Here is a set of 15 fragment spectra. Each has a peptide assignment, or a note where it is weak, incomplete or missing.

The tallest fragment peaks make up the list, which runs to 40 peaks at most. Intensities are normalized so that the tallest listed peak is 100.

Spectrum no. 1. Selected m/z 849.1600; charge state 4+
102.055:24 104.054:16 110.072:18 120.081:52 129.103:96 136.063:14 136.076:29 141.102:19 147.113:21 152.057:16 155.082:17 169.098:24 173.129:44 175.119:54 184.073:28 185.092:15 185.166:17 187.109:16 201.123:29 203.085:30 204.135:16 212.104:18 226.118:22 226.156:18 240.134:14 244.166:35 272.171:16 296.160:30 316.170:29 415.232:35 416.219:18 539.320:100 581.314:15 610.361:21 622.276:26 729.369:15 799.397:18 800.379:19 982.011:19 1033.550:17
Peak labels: y5 = 539.320, y1-H2O = 129.103, y2 = 244.166, int(PPT) = 296.160, b2 = 203.085, b3 = 316.170, imm. E = 102.055, y1 = 147.113, y6 = 610.361, y19-H3PO4^2 = 982.011, y2-H2O = 226.156, imm. M = 104.054
Peptide: MAILNNASGSVDASPS[Phospho]VSRASTEEVEVAPPTPK isolated at M+2
Confidence: 0.15
Other candidates: MAILNNASGSVDASPSVSRAS[Phospho]TEEVEVAPPTPK isolated at M+2 (0.10); MAILNNASGSVDASPSVS[Phospho]RASTEEVEVAPPTPK isolated at M+2 (0.10); MAILNNASGSVDASPSVSRAST[Phospho]EEVEVAPPTPK isolated at M+2 (0.10); anything else (0.55)
Measured neutral mass: 3392.611 Da (M+2 peak)

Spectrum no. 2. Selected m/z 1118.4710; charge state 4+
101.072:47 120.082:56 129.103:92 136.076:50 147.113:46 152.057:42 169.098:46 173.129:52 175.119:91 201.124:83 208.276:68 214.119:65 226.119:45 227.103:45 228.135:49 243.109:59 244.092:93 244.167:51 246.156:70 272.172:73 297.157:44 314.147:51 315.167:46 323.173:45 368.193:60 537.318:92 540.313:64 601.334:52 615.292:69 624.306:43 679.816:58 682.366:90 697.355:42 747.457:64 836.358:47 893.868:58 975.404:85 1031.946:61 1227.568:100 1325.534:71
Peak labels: y1 = 175.119, y16-H3PO4^2 = 975.404, y21-H2O^2 = 1325.534, y2 = 246.156, y10^2 = 615.292, b3 = 214.119, y17-H3PO4^2 = 1031.946, b5-H2O = 368.193, y11^2 = 679.816, y15-H3PO4^2 = 893.868, imm. Y = 136.076, y14-H3PO4^2 = 836.358, imm. Q = 101.072, b4 = 315.167, b4-H2O = 297.157, b8-H2O = 697.355
Peptide: GGVTATDIEDQTVDQASNENTYLYDS[Phospho]EDEPDEDRLEEAR isolated at M+1
Confidence: 0.90
Other candidates: none
Measured neutral mass: 4469.855 Da (M+1 peak)

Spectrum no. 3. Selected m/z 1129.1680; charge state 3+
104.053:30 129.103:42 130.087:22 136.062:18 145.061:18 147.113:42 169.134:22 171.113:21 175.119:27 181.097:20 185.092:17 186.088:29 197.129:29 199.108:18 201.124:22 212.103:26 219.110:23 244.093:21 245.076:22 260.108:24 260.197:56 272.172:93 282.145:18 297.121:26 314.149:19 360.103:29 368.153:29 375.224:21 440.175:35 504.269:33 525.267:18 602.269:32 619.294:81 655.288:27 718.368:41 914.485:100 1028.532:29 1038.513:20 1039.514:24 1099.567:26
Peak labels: y8 = 914.485, y5 = 619.294, y2 = 260.197, y1 = 147.113, y1-H2O = 129.103, y6 = 718.368, y4 = 504.269, y5-NH3 = 602.269, imm. M = 104.053, y9 = 1028.532, int(QG) = 186.088, int(DED) = 360.103, int(PV) = 197.129, int(NP) = 212.103, y10 = 1099.567, b2 = 260.108, y1-NH3 = 130.087, int(PV-CO) = 169.134, int(DE) = 245.076, y3 = 375.224, int(LG) = 171.113, int(GDA) = 244.093, int(PT-H2O) = 181.097, int(QGGA) = 314.149, int(GS) = 145.061, int(PT) = 199.108
Peptide: MQGGAATGSGSSVGDAGDLGT[Phospho]PTTEANPVVDEDLK isolated at M+1
Confidence: 0.40
Other candidates: MQGGAATGSGSSVGDAGDLGTPT[Phospho]TEANPVVDEDLK isolated at M+1 (0.15); MQGGAATGSGSSVGDAGDLGTPTT[Phospho]EANPVVDEDLK isolated at M+1 (0.10); MQGGAATGS[Phospho]GSSVGDAGDLGTPTTEANPVVDEDLK isolated at M+1 (0.05); anything else (0.30)
Measured neutral mass: 3384.482 Da (M+1 peak)

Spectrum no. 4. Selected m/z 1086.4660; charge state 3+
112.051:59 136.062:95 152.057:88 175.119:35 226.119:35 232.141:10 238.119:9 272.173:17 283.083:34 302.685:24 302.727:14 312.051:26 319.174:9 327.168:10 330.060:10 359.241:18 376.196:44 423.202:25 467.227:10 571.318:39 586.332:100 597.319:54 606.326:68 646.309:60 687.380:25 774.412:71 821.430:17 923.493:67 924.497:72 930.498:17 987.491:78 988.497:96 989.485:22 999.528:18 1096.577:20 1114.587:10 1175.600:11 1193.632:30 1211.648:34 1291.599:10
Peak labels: y6 = 586.332, y8 = 774.412, y13^2 = 646.309, y13-H3PO4^2 = 597.319, y4 = 376.196, y1 = 175.119, y13-H3PO4 = 1193.632, y7 = 687.380, y12-H3PO4 = 1096.577, y11-H3PO4 = 999.528, y10 = 930.498, y2 = 232.141, y13 = 1291.599, int(TPQ) = 327.168, y3 = 319.174
Peptide: SNTNGS[Phospho]SNGAAPANGTPQTSAPPS[Phospho]GVSTPIGSGR isolated at M+1
Confidence: 0.15
Other candidates: S[Phospho]NTNGSSNGAAPANGTPQTSAPPS[Phospho]GVSTPIGSGR isolated at M+1 (0.15); SNTNGSSNGAAPANGT[Phospho]PQTSAPPS[Phospho]GVSTPIGSGR isolated at M+1 (0.15); SNTNGSS[Phospho]NGAAPANGTPQTSAPPS[Phospho]GVSTPIGSGR isolated at M+1 (0.15); anything else (0.40)
Measured neutral mass: 3256.376 Da (M+1 peak)

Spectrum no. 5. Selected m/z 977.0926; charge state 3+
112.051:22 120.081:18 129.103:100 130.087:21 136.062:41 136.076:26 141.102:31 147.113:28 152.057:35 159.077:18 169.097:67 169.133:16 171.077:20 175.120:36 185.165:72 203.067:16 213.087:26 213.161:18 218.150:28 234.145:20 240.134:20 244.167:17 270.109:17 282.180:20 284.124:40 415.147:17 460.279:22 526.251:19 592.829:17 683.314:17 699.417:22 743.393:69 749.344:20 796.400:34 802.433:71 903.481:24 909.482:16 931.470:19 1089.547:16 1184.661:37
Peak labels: -
Peptide: none found
Measured neutral mass: 2928.256 Da

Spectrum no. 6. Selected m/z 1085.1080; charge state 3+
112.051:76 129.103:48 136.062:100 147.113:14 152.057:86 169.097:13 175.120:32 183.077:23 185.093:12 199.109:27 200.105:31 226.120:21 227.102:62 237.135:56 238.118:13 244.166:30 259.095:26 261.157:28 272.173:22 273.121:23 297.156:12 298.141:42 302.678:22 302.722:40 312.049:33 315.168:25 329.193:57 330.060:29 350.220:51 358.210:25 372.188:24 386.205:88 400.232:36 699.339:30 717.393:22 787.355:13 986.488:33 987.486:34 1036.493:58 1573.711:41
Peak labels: -
Peptide: not identified
Measured neutral mass: 3252.302 Da

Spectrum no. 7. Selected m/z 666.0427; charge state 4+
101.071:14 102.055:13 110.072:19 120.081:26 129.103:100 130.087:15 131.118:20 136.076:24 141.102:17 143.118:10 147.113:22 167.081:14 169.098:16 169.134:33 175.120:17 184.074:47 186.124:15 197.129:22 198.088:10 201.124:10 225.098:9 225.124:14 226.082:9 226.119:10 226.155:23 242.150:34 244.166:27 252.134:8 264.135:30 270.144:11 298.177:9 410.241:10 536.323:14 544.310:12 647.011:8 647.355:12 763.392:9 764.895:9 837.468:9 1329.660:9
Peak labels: -
Peptide: no reliable match
Measured neutral mass: 2660.142 Da

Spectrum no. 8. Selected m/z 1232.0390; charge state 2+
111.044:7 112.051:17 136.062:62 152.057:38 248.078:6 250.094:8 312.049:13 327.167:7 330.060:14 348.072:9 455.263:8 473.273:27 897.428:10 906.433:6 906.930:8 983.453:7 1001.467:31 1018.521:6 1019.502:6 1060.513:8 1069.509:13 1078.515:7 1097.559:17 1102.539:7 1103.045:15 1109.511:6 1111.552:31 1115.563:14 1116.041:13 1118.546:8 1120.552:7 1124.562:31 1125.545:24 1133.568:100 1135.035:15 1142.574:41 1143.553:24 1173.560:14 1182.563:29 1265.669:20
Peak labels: b11-H3PO4 = 1001.467, prec-H3PO4^2 = 1182.563, y5 = 473.273, y14-H3PO4 = 1265.669, y12-H3PO4 = 1097.559, y5-H2O = 455.263, y9-H2O = 906.433, b24-H3PO4^2 = 1109.511
Peptide: TESAAASGRTS[Phospho]PAPSSGRAS[Phospho]PSAAK isolated at M+1
Confidence: 0.25
Other candidates: T[Phospho]ESAAASGRTSPAPSSGRAS[Phospho]PSAAK isolated at M+1 (0.10); anything else (0.65)
Measured neutral mass: 2462.063 Da (M+1 peak)

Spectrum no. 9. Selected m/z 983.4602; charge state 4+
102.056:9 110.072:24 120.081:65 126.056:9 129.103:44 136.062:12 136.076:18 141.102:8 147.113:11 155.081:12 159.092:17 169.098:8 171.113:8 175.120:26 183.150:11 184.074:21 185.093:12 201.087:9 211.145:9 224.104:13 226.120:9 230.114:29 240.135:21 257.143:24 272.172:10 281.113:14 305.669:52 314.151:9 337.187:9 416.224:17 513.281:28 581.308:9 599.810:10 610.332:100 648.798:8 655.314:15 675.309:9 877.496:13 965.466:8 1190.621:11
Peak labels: y6 = 610.332, imm. F = 120.081, y6^2 = 305.669, int(QT) = 230.114, y5 = 513.281, y1 = 175.120, imm. H = 110.072, y5^2 = 257.143, b2-H2O = 240.135, imm. Y = 136.076, y4 = 416.224, y9 = 877.496, int(PG) = 155.081, int(PS) = 185.093, int(PL-CO) = 183.150, y12-H3PO4 = 1190.621, int(PL) = 211.145, a1 = 102.056, int(AV) = 171.113, b9 = 965.466
Peptide: EKTPPPEDAAVNPLHQTLAYDATT[Phospho]PFS[Phospho]PGLPPPSGR isolated at M+2
Confidence: 0.20
Other candidates: EKT[Phospho]PPPEDAAVNPLHQTLAYDATTPFS[Phospho]PGLPPPSGR isolated at M+2 (0.15); EKTPPPEDAAVNPLHQTLAYDAT[Phospho]TPFS[Phospho]PGLPPPSGR isolated at M+2 (0.05); EKTPPPEDAAVNPLHQT[Phospho]LAYDATTPFS[Phospho]PGLPPPSGR isolated at M+2 (0.05); anything else (0.55)
Measured neutral mass: 3929.812 Da (M+2 peak)

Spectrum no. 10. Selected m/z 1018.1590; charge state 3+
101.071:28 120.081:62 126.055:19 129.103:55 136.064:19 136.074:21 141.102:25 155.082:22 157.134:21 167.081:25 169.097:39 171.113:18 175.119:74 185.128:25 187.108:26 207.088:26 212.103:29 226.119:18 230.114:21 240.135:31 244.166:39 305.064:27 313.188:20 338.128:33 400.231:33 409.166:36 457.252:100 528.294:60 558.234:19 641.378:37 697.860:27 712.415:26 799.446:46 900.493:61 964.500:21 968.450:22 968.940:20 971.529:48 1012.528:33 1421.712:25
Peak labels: y5 = 457.252, y1 = 175.119, y10 = 900.493, y6 = 528.294, y11 = 971.529, y9 = 799.446, y7 = 641.378, y4 = 400.231, int(GPG) = 212.103, imm. Q = 101.071, y8 = 712.415, b2 = 185.128, int(GP) = 155.082, a2 = 157.134, b3 = 313.188, int(GI) = 171.113, int(AGP) = 226.119
Peptide: AIQNGT[Phospho]PLSPTLAGISS[Phospho]PSQATSALAGPGAR isolated at M+1
Confidence: 0.20
Other candidates: AIQNGTPLS[Phospho]PTLAGISS[Phospho]PSQATSALAGPGAR isolated at M+1 (0.15); AIQNGT[Phospho]PLSPTLAGIS[Phospho]SPSQATSALAGPGAR isolated at M+1 (0.10); AIQNGT[Phospho]PLS[Phospho]PTLAGISSPSQATSALAGPGAR isolated at M+1 (0.10); anything else (0.45)
Measured neutral mass: 3051.455 Da (M+1 peak)

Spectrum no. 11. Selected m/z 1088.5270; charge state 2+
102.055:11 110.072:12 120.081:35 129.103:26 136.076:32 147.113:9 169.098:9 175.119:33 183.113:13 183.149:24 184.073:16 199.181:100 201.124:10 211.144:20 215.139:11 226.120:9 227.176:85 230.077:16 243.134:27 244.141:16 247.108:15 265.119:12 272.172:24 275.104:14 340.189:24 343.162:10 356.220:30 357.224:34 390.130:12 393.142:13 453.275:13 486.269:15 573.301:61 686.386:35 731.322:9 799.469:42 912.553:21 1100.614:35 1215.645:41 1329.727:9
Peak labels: a2 = 199.181, b2 = 227.176, y5-H3PO4 = 573.301, y7-H3PO4 = 799.469, y11-H3PO4 = 1215.645, y10-H3PO4 = 1100.614, y6-H3PO4 = 686.386, y3-H3PO4 = 357.224, y1 = 175.119, imm. Y = 136.076, b3 = 356.220, int(LE) = 243.134, y8-H3PO4 = 912.553, int(DN) = 230.077, y2-H3PO4 = 244.141, y4-H3PO4 = 486.269, int(YDN) = 393.142, int(LS-H2O) = 183.113, int(LE-CO) = 215.139, imm. E = 102.055, int(LS) = 201.124, int(DNI) = 343.162, b6-NH3 = 731.322
Peptide: LLEYDNIDGMILLSELS[Phospho]R isolated at M+2
Confidence: 0.95
Other candidates: none
Measured neutral mass: 2175.039 Da (M+2 peak)

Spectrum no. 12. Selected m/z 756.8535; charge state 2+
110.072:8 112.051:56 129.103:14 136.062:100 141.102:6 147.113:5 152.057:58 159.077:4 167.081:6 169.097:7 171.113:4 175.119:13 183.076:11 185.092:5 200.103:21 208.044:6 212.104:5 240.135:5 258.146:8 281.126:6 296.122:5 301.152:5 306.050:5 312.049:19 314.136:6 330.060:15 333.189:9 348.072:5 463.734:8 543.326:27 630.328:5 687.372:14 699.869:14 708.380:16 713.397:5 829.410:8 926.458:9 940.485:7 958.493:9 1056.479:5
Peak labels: y5 = 543.326, b2 = 200.103, y1 = 175.119, b2-NH3 = 183.076, y10-H3PO4 = 958.493, y3 = 333.189, b3 = 301.152, y7-H3PO4 = 713.397, y10 = 1056.479
Peptide: AQTGVSGTST[Phospho]PIGTR
Confidence: 0.40
Other candidates: AQTGVS[Phospho]GTSTPIGTR (0.25); AQTGVSGTS[Phospho]TPIGTR (0.25)
Measured neutral mass: 1511.692 Da

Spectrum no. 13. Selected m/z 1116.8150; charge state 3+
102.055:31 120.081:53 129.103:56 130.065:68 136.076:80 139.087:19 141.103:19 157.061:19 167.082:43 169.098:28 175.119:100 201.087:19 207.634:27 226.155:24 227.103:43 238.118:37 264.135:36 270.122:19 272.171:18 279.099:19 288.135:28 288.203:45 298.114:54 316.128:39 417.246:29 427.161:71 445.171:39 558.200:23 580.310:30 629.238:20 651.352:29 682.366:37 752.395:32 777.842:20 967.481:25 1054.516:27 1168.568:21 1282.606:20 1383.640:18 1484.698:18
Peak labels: y1 = 175.119, imm. Y = 136.076, b3-H2O = 427.161, b2-H2O = 298.114, y2 = 288.203, int(PE) = 227.103, b3 = 445.171, b2 = 316.128, y6 = 752.395, a1 = 102.055, y4 = 580.310, y5 = 651.352, y3 = 417.246, int(PA) = 169.098, a2 = 288.135, y9 = 1054.516, y8 = 967.481, b4-H2O = 558.200, y10 = 1168.568, y11 = 1282.606, b5-H2O = 629.238, int(PA-CO) = 141.103, int(EA) = 201.087, y12 = 1383.640, y13 = 1484.698
Peptide: EWEMAVDGPEAELAS[Phospho]PATTNNSSQTAYELR isolated at M+1
Confidence: 0.90
Other candidates: none
Measured neutral mass: 3347.423 Da (M+1 peak)

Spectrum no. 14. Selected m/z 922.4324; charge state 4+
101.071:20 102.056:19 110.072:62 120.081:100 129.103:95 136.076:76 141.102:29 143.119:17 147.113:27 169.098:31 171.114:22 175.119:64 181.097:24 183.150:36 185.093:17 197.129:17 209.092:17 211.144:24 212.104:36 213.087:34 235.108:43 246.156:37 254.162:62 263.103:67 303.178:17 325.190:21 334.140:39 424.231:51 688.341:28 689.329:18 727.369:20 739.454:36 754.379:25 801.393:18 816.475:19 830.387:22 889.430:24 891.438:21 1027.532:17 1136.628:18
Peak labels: y1 = 175.119, imm. H = 110.072, b2 = 254.162, b4-H3PO4 = 424.231, y2 = 246.156, int(PGG) = 212.104, y6 = 754.379, y22^3 = 830.387, y7 = 891.438, imm. E = 102.056, y15-H3PO4^2 = 801.393
Peptide: RPST[Phospho]PGGRPIPMTVVEETPDS[Phospho]TGAVTHHEIEAR isolated at M+2
Confidence: 0.15
Other candidates: RPST[Phospho]PGGRPIPMTVVEETPDSTGAVT[Phospho]HHEIEAR isolated at M+2 (0.15); RPST[Phospho]PGGRPIPMTVVEET[Phospho]PDSTGAVTHHEIEAR isolated at M+2 (0.10); RPS[Phospho]TPGGRPIPMTVVEETPDS[Phospho]TGAVTHHEIEAR isolated at M+2 (0.10); anything else (0.50)
Measured neutral mass: 3685.700 Da (M+2 peak)

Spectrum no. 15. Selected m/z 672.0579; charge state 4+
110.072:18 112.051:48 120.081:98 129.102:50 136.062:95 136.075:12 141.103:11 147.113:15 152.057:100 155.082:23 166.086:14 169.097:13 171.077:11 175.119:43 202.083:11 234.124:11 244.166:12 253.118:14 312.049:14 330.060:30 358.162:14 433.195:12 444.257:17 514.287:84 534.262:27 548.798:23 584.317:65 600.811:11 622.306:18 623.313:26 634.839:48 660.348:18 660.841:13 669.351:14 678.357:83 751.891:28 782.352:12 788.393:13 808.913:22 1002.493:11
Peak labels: imm. F = 120.081, y10^2 = 514.287, y14-H3PO4^2 = 678.357, y12-H3PO4^2 = 584.317, y13-H3PO4^2 = 634.839, y1 = 175.119, y15-H3PO4^2 = 751.891, y15^3 = 534.262, y11-H3PO4^2 = 548.798, y16-H3PO4^2 = 808.913, y4 = 444.257, int(PA) = 169.097, b8-H2O^2 = 433.195, b7 = 782.352, int(SN) = 202.083, int(PA-CO) = 141.103
Peptide: KTS[Phospho]ISANTSNFSTAS[Phospho]PATASRPATR isolated at M+1
Confidence: 0.35
Other candidates: KTSIS[Phospho]ANTSNFSTAS[Phospho]PATASRPATR isolated at M+1 (0.30); KT[Phospho]SISANTSNFSTAS[Phospho]PATASRPATR isolated at M+1 (0.15); anything else (0.20)
Measured neutral mass: 2684.202 Da (M+1 peak)

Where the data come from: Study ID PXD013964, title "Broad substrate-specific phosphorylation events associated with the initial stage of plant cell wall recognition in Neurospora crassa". Organism(s): Neurospora crassa. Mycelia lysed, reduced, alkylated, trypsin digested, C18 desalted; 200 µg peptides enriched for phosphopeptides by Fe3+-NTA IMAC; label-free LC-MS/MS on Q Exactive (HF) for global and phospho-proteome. Proteins were cut into peptides with trypsin.